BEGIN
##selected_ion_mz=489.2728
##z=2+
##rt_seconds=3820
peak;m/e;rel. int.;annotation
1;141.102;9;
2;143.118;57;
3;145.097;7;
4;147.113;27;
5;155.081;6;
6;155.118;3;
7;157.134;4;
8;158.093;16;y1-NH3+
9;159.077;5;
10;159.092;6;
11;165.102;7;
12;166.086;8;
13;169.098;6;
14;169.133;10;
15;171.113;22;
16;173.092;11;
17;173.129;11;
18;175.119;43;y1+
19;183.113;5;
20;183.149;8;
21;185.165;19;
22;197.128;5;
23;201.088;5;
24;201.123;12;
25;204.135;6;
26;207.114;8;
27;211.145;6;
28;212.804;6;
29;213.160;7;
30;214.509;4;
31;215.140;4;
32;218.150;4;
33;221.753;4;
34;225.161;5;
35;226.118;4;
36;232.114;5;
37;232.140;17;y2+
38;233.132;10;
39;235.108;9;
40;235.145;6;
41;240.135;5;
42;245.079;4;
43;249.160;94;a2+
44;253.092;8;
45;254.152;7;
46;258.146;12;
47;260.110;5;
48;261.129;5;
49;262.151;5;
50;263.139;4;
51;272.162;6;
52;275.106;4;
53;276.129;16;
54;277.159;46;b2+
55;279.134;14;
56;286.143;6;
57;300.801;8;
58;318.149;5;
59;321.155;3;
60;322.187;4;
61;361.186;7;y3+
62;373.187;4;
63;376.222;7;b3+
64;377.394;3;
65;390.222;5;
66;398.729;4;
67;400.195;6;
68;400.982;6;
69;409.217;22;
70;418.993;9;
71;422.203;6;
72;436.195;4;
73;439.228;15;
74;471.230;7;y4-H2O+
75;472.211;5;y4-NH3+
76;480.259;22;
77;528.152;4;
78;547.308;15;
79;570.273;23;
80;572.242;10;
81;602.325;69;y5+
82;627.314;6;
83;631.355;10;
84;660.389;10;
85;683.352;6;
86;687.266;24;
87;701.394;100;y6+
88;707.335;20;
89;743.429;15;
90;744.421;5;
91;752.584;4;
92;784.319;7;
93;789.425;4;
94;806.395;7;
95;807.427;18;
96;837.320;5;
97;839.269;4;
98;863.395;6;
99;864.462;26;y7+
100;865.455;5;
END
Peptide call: LYVIQEGR
P(correct): 98%
Modified residues: none; Chemical formula: C44H72N12O13; Theoretical neutral mass: 976.5342 Da; Precursor mass error: -3.2 ppm; Matched intensity: 36%; Backbone bonds with an ion: 6 of 7; Taxon: Rattus norvegicus; Neutral mass: 976.531 Da

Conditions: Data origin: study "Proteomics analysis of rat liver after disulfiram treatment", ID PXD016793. The sample analysed here came from Rattus norvegicus. Recorded for this sample: strain: Sprague-Dawley; material: liver; treatment: none (standard diet alone); dose: 0 mg/kg body weight; medium: standard diet; time: 12 weeks. Proteolysis: trypsin. MS2 spectra: HCD, acquired on Q Exactive.